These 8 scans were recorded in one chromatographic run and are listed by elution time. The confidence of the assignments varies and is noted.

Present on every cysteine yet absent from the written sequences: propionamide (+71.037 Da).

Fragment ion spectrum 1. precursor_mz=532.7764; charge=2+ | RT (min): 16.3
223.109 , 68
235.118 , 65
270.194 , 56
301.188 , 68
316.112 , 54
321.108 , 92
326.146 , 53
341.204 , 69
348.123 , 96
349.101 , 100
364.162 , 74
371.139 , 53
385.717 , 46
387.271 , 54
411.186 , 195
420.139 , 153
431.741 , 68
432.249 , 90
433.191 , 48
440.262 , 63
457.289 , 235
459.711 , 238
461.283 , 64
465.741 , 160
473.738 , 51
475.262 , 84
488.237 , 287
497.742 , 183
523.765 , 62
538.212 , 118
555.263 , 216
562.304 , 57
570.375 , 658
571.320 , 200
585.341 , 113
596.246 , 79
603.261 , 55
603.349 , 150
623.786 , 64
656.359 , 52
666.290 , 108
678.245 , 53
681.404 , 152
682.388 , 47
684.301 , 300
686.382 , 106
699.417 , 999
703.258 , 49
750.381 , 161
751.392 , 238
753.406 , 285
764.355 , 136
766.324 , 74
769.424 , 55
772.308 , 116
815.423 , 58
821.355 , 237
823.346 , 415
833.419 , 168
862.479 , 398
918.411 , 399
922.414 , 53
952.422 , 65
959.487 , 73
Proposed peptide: DSYEIRPGK (confident, 99%)
Labelled peaks:
223.109 , 68 <?>
235.118 , 65 <?>
270.194 , 56 <?>
301.188 , 68 <y3>
316.112 , 54 <?>
321.108 , 92 <?>
326.146 , 53 <?>
341.204 , 69 <y6-H2O^2+>
348.123 , 96 <b3-H2O>
349.101 , 100 <?>
364.162 , 74 <?>
371.139 , 53 <?>
385.717 , 46 <?>
387.271 , 54 <?>
411.186 , 195 <?>
420.139 , 153 <?>
431.741 , 68 <y7^2+>
432.249 , 90 <?>
433.191 , 48 <?>
440.262 , 63 <y4-NH3>
457.289 , 235 <y4>
459.711 , 238 <?>
461.283 , 64 <?>
465.741 , 160 <?>
473.738 , 51 <?>
475.262 , 84 <y8^2+>
488.237 , 287 <?>
497.742 , 183 <?>
523.765 , 62 <p-H2O^2+>
538.212 , 118 <?>
555.263 , 216 <?>
562.304 , 57 <?>
570.375 , 658 <y5>
571.320 , 200 <?>
585.341 , 113 <?>
596.246 , 79 <?>
603.261 , 55 <?>
603.349 , 150 <?>
623.786 , 64 <?>
656.359 , 52 <?>
666.290 , 108 <?>
678.245 , 53 <?>
681.404 , 152 <y6-H2O>
682.388 , 47 <y6-NH3>
684.301 , 300 <?>
686.382 , 106 <?>
699.417 , 999 <y6>
703.258 , 49 <?>
750.381 , 161 <?>
751.392 , 238 <?>
753.406 , 285 <?>
764.355 , 136 <b6>
766.324 , 74 <?>
769.424 , 55 <?>
772.308 , 116 <?>
815.423 , 58 <?>
821.355 , 237 <?>
823.346 , 415 <?>
833.419 , 168 <?>
862.479 , 398 <y7>
918.411 , 399 <?>
922.414 , 53 <?>
952.422 , 65 <?>
959.487 , 73 <?>

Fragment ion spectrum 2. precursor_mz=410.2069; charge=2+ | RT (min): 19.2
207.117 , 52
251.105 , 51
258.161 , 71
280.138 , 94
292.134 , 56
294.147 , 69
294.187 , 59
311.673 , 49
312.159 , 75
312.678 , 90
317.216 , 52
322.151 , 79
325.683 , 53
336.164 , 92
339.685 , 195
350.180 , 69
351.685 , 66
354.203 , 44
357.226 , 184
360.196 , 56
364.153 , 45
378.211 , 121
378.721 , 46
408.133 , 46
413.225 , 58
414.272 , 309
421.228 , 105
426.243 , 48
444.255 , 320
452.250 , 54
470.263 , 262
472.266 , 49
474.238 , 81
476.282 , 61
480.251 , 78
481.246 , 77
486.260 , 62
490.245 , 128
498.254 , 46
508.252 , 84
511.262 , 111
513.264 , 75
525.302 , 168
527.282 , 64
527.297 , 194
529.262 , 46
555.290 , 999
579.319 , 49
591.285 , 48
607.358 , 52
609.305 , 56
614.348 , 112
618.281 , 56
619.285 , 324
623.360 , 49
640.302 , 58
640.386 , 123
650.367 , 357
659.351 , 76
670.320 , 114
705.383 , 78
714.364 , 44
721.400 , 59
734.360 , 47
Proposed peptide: D(-18.01)LTSVM(+15.99)R (unlikely, 20%); or DLT(-18.01)SVM(+15.99)R (unlikely, 10%); or DLTS(-18.01)VM(+15.99)R (unlikely, 10%)
The site of the modification is ambiguous.
Labelled peaks for the leading candidate:
207.117 , 52 <?>
251.105 , 51 <?>
258.161 , 71 <?>
280.138 , 94 <?>
292.134 , 56 <?>
294.147 , 69 <b3-H2O>
294.187 , 59 <?>
311.673 , 49 <?>
312.159 , 75 <b3>
312.678 , 90 <?>
317.216 , 52 <?>
322.151 , 79 <y2>
325.683 , 53 <?>
336.164 , 92 <?>
339.685 , 195 <?>
350.180 , 69 <?>
351.685 , 66 <?>
354.203 , 44 <?>
357.226 , 184 <y3-CH4SO>
360.196 , 56 <?>
364.153 , 45 <?>
378.211 , 121 <?>
378.721 , 46 <?>
408.133 , 46 <?>
413.225 , 58 <?>
414.272 , 309 <?>
421.228 , 105 <y3>
426.243 , 48 <?>
444.255 , 320 <y4-CH4SO>
452.250 , 54 <?>
470.263 , 262 <a5>
472.266 , 49 <?>
474.238 , 81 <?>
476.282 , 61 <?>
480.251 , 78 <b5-H2O>
481.246 , 77 <?>
486.260 , 62 <?>
490.245 , 128 <y4-H2O>
498.254 , 46 <b5>
508.252 , 84 <y4>
511.262 , 111 <?>
513.264 , 75 <?>
525.302 , 168 <?>
527.282 , 64 <?>
527.297 , 194 <?>
529.262 , 46 <?>
555.290 , 999 <?>
579.319 , 49 <?>
591.285 , 48 <y5-H2O>
607.358 , 52 <?>
609.305 , 56 <y5>
614.348 , 112 <?>
618.281 , 56 <?>
619.285 , 324 <?>
623.360 , 49 <?>
640.302 , 58 <?>
640.386 , 123 <?>
650.367 , 357 <?>
659.351 , 76 <?>
670.320 , 114 <?>
705.383 , 78 <?>
714.364 , 44 <?>
721.400 , 59 <?>
734.360 , 47 <?>

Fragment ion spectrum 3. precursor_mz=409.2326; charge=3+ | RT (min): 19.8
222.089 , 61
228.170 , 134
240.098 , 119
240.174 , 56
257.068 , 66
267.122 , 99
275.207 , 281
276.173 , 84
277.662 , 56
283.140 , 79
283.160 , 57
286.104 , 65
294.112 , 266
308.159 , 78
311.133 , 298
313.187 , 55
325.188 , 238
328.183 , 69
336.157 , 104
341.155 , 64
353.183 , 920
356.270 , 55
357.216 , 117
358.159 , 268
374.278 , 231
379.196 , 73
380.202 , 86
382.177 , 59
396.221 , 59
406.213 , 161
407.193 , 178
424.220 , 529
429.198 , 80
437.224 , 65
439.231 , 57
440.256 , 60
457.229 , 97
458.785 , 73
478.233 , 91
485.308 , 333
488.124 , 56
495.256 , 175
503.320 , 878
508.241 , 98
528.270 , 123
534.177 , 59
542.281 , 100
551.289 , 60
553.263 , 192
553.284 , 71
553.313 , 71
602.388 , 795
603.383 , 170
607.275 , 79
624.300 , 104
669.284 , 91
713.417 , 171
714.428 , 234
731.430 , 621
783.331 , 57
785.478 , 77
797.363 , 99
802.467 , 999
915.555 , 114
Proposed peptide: AQQ(-17.03)LAEVEVKK (unlikely, 35%); or AQ(-17.03)QLAEVEVKK (unlikely, 35%)
The site of the modification is ambiguous.
Labelled peaks for the leading candidate:
222.089 , 61 <?>
228.170 , 134 <VK internal>
240.098 , 119 <QQ(-17.03) internal>
240.174 , 56 <?>
257.068 , 66 <?>
267.122 , 99 <?>
275.207 , 281 <y2>
276.173 , 84 <?>
277.662 , 56 <?>
283.140 , 79 <a3>
283.160 , 57 <?>
286.104 , 65 <?>
294.112 , 266 <b3-NH3>
308.159 , 78 <?>
311.133 , 298 <b3>
313.187 , 55 <?>
325.188 , 238 <?>
328.183 , 69 <?>
336.157 , 104 <?>
341.155 , 64 <?>
353.183 , 920 <QQ(-17.03)L internal>
356.270 , 55 <?>
357.216 , 117 <y6-H2O^2+>
358.159 , 268 <EVE internal>
374.278 , 231 <y3>
379.196 , 73 <?>
380.202 , 86 <?>
382.177 , 59 <?>
396.221 , 59 <?>
406.213 , 161 <b4-H2O>
407.193 , 178 <b4-NH3>
424.220 , 529 <b4>
429.198 , 80 <AEVE internal>
437.224 , 65 <?>
439.231 , 57 <?>
440.256 , 60 <?>
457.229 , 97 <EVEV internal>
458.785 , 73 <?>
478.233 , 91 <b5-NH3>
485.308 , 333 <y4-H2O>
488.124 , 56 <?>
495.256 , 175 <b5>
503.320 , 878 <y4>
508.241 , 98 <?>
528.270 , 123 <?>
534.177 , 59 <?>
542.281 , 100 <?>
551.289 , 60 <?>
553.263 , 192 <?>
553.284 , 71 <?>
553.313 , 71 <?>
602.388 , 795 <y5>
603.383 , 170 <?>
607.275 , 79 <b6-NH3>
624.300 , 104 <b6>
669.284 , 91 <?>
713.417 , 171 <y6-H2O>
714.428 , 234 <?>
731.430 , 621 <y6>
783.331 , 57 <?>
785.478 , 77 <?>
797.363 , 99 <?>
802.467 , 999 <y7>
915.555 , 114 <y8>

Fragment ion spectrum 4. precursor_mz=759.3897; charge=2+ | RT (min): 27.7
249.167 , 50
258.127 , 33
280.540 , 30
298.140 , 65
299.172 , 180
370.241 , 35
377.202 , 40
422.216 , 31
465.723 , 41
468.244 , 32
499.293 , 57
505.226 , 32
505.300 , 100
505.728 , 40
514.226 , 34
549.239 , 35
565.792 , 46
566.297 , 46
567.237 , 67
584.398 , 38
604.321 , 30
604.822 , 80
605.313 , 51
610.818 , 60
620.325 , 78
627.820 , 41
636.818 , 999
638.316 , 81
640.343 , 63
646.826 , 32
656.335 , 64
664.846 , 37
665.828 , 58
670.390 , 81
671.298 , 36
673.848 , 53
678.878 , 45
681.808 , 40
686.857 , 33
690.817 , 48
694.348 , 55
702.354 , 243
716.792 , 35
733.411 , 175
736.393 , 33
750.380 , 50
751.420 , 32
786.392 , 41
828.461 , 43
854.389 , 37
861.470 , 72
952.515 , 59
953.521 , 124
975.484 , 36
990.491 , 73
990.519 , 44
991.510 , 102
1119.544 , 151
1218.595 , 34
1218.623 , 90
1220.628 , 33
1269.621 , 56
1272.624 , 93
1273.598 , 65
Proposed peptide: IGQVEEQIDKETK as its M+1 isotope (probable, 90%)
Labelled peaks:
249.167 , 50 <?>
258.127 , 33 <?>
280.540 , 30 <?>
298.140 , 65 <?>
299.172 , 180 <b3>
370.241 , 35 <?>
377.202 , 40 <y3>
422.216 , 31 <?>
465.723 , 41 <?>
468.244 , 32 <?>
499.293 , 57 <?>
505.226 , 32 <?>
505.300 , 100 <y4>
505.728 , 40 <?>
514.226 , 34 <?>
549.239 , 35 <?>
565.792 , 46 <?>
566.297 , 46 <?>
567.237 , 67 <?>
584.398 , 38 <?>
604.321 , 30 <?>
604.822 , 80 <?>
605.313 , 51 <?>
610.818 , 60 <?>
620.325 , 78 <y5>
627.820 , 41 <?>
636.818 , 999 <?>
638.316 , 81 <b6-H2O>
640.343 , 63 <?>
646.826 , 32 <?>
656.335 , 64 <b6>
664.846 , 37 <y11-H2O^2+>
665.828 , 58 <?>
670.390 , 81 <?>
671.298 , 36 <?>
673.848 , 53 <y11^2+>
678.878 , 45 <?>
681.808 , 40 <?>
686.857 , 33 <?>
690.817 , 48 <?>
694.348 , 55 <?>
702.354 , 243 <y12^2+>
716.792 , 35 <?>
733.411 , 175 <y6>
736.393 , 33 <?>
750.380 , 50 <p-NH3^2+>
751.420 , 32 <?>
786.392 , 41 <?>
828.461 , 43 <?>
854.389 , 37 <?>
861.470 , 72 <y7>
952.515 , 59 <?>
953.521 , 124 <?>
975.484 , 36 <?>
990.491 , 73 <?>
990.519 , 44 <y8>
991.510 , 102 <?>
1119.544 , 151 <y9>
1218.595 , 34 <?>
1218.623 , 90 <y10>
1220.628 , 33 <?>
1269.621 , 56 <b11>
1272.624 , 93 <?>
1273.598 , 65 <?>

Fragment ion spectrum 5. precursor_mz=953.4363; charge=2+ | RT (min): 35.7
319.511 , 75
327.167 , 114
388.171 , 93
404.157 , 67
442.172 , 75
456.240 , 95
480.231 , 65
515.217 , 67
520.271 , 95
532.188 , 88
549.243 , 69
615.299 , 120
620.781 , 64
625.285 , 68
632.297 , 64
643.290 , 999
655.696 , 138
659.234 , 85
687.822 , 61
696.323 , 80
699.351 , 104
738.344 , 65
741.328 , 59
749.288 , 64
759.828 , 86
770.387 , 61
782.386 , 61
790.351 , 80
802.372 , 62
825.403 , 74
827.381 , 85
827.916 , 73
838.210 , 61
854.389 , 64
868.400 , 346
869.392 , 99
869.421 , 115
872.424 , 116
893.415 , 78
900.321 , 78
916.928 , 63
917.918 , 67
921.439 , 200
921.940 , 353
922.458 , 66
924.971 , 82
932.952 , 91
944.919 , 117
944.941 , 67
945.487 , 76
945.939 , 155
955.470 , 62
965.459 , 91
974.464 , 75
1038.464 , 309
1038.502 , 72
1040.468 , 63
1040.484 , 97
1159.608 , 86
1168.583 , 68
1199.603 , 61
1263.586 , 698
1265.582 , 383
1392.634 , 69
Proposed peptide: APSAGMQPQPSLCSSAM(+15.99)R (confident, 99%)
Labelled peaks:
319.511 , 75 <?>
327.167 , 114 <b4>
388.171 , 93 <?>
404.157 , 67 <?>
442.172 , 75 <?>
456.240 , 95 <?>
480.231 , 65 <?>
515.217 , 67 <?>
520.271 , 95 <?>
532.188 , 88 <?>
549.243 , 69 <y5-H2O>
615.299 , 120 <?>
620.781 , 64 <?>
625.285 , 68 <?>
632.297 , 64 <y11^2+>
643.290 , 999 <b7>
655.696 , 138 <?>
659.234 , 85 <?>
687.822 , 61 <?>
696.323 , 80 <y12^2+>
699.351 , 104 <?>
738.344 , 65 <?>
741.328 , 59 <?>
749.288 , 64 <?>
759.828 , 86 <?>
770.387 , 61 <?>
782.386 , 61 <?>
790.351 , 80 <y14^2+>
802.372 , 62 <?>
825.403 , 74 <?>
827.381 , 85 <?>
827.916 , 73 <?>
838.210 , 61 <?>
854.389 , 64 <y7>
868.400 , 346 <b9>
869.392 , 99 <y16^2+>
869.421 , 115 <?>
872.424 , 116 <?>
893.415 , 78 <?>
900.321 , 78 <?>
916.928 , 63 <?>
917.918 , 67 <y17^2+>
921.439 , 200 <p-CH4SO^2+>
921.940 , 353 <p-CH4SO^2+ isotope>
922.458 , 66 <?>
924.971 , 82 <?>
932.952 , 91 <?>
944.919 , 117 <p-NH3^2+>
944.941 , 67 <?>
945.487 , 76 <?>
945.939 , 155 <?>
955.470 , 62 <?>
965.459 , 91 <b10>
974.464 , 75 <?>
1038.464 , 309 <?>
1038.502 , 72 <?>
1040.468 , 63 <?>
1040.484 , 97 <?>
1159.608 , 86 <?>
1168.583 , 68 <?>
1199.603 , 61 <?>
1263.586 , 698 <y11>
1265.582 , 383 <?>
1392.634 , 69 <?>

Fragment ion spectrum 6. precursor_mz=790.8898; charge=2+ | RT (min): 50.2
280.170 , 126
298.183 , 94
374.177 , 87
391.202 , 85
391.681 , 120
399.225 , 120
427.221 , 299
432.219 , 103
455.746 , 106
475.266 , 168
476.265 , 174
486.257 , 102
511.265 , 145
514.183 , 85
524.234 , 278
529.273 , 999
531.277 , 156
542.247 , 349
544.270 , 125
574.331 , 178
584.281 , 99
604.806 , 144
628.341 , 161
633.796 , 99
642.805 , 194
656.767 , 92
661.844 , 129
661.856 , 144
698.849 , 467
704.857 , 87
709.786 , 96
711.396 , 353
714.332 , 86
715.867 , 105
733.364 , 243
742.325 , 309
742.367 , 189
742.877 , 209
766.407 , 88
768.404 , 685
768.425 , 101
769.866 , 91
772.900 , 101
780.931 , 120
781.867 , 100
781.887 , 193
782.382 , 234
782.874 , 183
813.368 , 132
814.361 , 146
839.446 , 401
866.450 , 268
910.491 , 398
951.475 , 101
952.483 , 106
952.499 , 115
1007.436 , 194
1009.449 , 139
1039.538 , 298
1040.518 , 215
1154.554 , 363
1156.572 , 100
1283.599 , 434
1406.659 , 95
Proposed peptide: PSLEDEAAGHVTQAR (confident, 99%)
Labelled peaks:
280.170 , 126 <b3-H2O>
298.183 , 94 <?>
374.177 , 87 <?>
391.202 , 85 <?>
391.681 , 120 <?>
399.225 , 120 <a4>
427.221 , 299 <b4>
432.219 , 103 <?>
455.746 , 106 <y9^2+>
475.266 , 168 <y4>
476.265 , 174 <?>
486.257 , 102 <?>
511.265 , 145 <y10-H2O^2+>
514.183 , 85 <?>
524.234 , 278 <b5-H2O>
529.273 , 999 <?>
531.277 , 156 <?>
542.247 , 349 <b5>
544.270 , 125 <?>
574.331 , 178 <y5>
584.281 , 99 <?>
604.806 , 144 <?>
628.341 , 161 <?>
633.796 , 99 <y12-NH3^2+>
642.805 , 194 <?>
656.767 , 92 <?>
661.844 , 129 <?>
661.856 , 144 <?>
698.849 , 467 <y13^2+>
704.857 , 87 <?>
709.786 , 96 <?>
711.396 , 353 <y6>
714.332 , 86 <a7>
715.867 , 105 <?>
733.364 , 243 <y14-H2O^2+>
742.325 , 309 <b7>
742.367 , 189 <y14^2+>
742.877 , 209 <?>
766.407 , 88 <?>
768.404 , 685 <y7>
768.425 , 101 <?>
769.866 , 91 <?>
772.900 , 101 <?>
780.931 , 120 <?>
781.867 , 100 <?>
781.887 , 193 <p-H2O^2+>
782.382 , 234 <p-NH3^2+>
782.874 , 183 <?>
813.368 , 132 <b8>
814.361 , 146 <?>
839.446 , 401 <y8>
866.450 , 268 <?>
910.491 , 398 <y9>
951.475 , 101 <?>
952.483 , 106 <?>
952.499 , 115 <?>
1007.436 , 194 <b10>
1009.449 , 139 <?>
1039.538 , 298 <y10>
1040.518 , 215 <?>
1154.554 , 363 <y11>
1156.572 , 100 <?>
1283.599 , 434 <y12>
1406.659 , 95 <b14>

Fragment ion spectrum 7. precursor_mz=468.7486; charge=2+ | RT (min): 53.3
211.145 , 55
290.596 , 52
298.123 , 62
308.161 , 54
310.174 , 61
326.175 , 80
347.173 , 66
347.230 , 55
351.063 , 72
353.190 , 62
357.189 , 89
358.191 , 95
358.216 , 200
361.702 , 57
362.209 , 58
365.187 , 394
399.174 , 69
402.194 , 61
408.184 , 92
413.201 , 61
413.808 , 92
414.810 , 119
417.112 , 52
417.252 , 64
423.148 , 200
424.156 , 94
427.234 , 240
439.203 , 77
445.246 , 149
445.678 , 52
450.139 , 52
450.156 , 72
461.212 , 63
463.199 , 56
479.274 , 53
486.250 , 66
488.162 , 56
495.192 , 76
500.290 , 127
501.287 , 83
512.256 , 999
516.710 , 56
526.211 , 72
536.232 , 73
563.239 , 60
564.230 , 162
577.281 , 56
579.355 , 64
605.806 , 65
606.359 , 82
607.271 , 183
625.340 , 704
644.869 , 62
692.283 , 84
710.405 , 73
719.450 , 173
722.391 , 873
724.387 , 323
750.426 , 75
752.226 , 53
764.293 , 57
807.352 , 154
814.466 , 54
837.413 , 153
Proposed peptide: VDPLFSMK (confident, 99%)
Labelled peaks:
211.145 , 55 <?>
290.596 , 52 <?>
298.123 , 62 <?>
308.161 , 54 <?>
310.174 , 61 <?>
326.175 , 80 <?>
347.173 , 66 <y3-H2O>
347.230 , 55 <?>
351.063 , 72 <?>
353.190 , 62 <y6-NH3^2+>
357.189 , 89 <?>
358.191 , 95 <?>
358.216 , 200 <PLF internal>
361.702 , 57 <y6^2+>
362.209 , 58 <?>
365.187 , 394 <y3>
399.174 , 69 <?>
402.194 , 61 <?>
408.184 , 92 <?>
413.201 , 61 <?>
413.808 , 92 <?>
414.810 , 119 <?>
417.112 , 52 <?>
417.252 , 64 <?>
423.148 , 200 <?>
424.156 , 94 <?>
427.234 , 240 <?>
439.203 , 77 <?>
445.246 , 149 <PLFS internal>
445.678 , 52 <?>
450.139 , 52 <?>
450.156 , 72 <?>
461.212 , 63 <?>
463.199 , 56 <?>
479.274 , 53 <?>
486.250 , 66 <?>
488.162 , 56 <?>
495.192 , 76 <?>
500.290 , 127 <?>
501.287 , 83 <?>
512.256 , 999 <y4>
516.710 , 56 <?>
526.211 , 72 <?>
536.232 , 73 <?>
563.239 , 60 <?>
564.230 , 162 <?>
577.281 , 56 <?>
579.355 , 64 <?>
605.806 , 65 <?>
606.359 , 82 <?>
607.271 , 183 <?>
625.340 , 704 <y5>
644.869 , 62 <?>
692.283 , 84 <?>
710.405 , 73 <?>
719.450 , 173 <?>
722.391 , 873 <y6>
724.387 , 323 <?>
750.426 , 75 <?>
752.226 , 53 <?>
764.293 , 57 <?>
807.352 , 154 <?>
814.466 , 54 <?>
837.413 , 153 <y7>

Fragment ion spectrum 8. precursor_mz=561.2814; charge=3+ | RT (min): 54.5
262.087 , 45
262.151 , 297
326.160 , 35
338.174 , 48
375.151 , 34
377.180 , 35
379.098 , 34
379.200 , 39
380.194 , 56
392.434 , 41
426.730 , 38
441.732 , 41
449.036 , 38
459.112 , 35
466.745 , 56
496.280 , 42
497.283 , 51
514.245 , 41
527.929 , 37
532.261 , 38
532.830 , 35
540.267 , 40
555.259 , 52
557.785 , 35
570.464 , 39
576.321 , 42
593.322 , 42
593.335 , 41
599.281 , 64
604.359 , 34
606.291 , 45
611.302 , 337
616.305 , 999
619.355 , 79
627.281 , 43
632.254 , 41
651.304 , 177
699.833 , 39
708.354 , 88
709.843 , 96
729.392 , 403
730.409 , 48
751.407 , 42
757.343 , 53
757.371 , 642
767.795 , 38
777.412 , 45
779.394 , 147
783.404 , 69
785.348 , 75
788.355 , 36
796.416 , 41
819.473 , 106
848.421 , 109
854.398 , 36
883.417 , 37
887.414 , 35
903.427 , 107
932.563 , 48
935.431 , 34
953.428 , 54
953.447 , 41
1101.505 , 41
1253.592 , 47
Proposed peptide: APPPSLTDCIGT(-18.01)VDSR (unlikely, 35%)
Labelled peaks:
262.087 , 45 <?>
262.151 , 297 <y2>
326.160 , 35 <?>
338.174 , 48 <?>
375.151 , 34 <?>
377.180 , 35 <y3>
379.098 , 34 <?>
379.200 , 39 <PPPS internal>
380.194 , 56 <?>
392.434 , 41 <?>
426.730 , 38 <?>
441.732 , 41 <?>
449.036 , 38 <?>
459.112 , 35 <?>
466.745 , 56 <?>
496.280 , 42 <PPSLT internal>
497.283 , 51 <?>
514.245 , 41 <?>
527.929 , 37 <?>
532.261 , 38 <?>
532.830 , 35 <?>
540.267 , 40 <?>
555.259 , 52 <?>
557.785 , 35 <?>
570.464 , 39 <?>
576.321 , 42 <?>
593.322 , 42 <?>
593.335 , 41 <?>
599.281 , 64 <y6-NH3>
604.359 , 34 <?>
606.291 , 45 <?>
611.302 , 337 <PPSLTD internal>
616.305 , 999 <y6>
619.355 , 79 <?>
627.281 , 43 <?>
632.254 , 41 <?>
651.304 , 177 <y12-H2O^2+>
699.833 , 39 <y13-H2O^2+>
708.354 , 88 <?>
709.843 , 96 <?>
729.392 , 403 <y7>
730.409 , 48 <?>
751.407 , 42 <?>
757.343 , 53 <?>
757.371 , 642 <y14^2+>
767.795 , 38 <?>
777.412 , 45 <?>
779.394 , 147 <b8>
783.404 , 69 <?>
785.348 , 75 <?>
788.355 , 36 <?>
796.416 , 41 <?>
819.473 , 106 <?>
848.421 , 109 <?>
854.398 , 36 <?>
883.417 , 37 <?>
887.414 , 35 <?>
903.427 , 107 <y8>
932.563 , 48 <?>
935.431 , 34 <b9-H2O>
953.428 , 54 <?>
953.447 , 41 <b9>
1101.505 , 41 <y10-H2O>
1253.592 , 47 <?>

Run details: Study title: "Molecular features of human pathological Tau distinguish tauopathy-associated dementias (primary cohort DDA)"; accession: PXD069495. Sample origin: Homo sapiens. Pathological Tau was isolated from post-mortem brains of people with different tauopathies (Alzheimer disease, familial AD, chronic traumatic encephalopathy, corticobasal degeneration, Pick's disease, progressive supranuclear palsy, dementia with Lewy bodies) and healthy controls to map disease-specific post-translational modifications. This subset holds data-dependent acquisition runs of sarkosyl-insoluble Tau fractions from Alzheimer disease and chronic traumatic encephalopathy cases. The proteins had been digested by trypsin. Instrument = timsTOF Pro.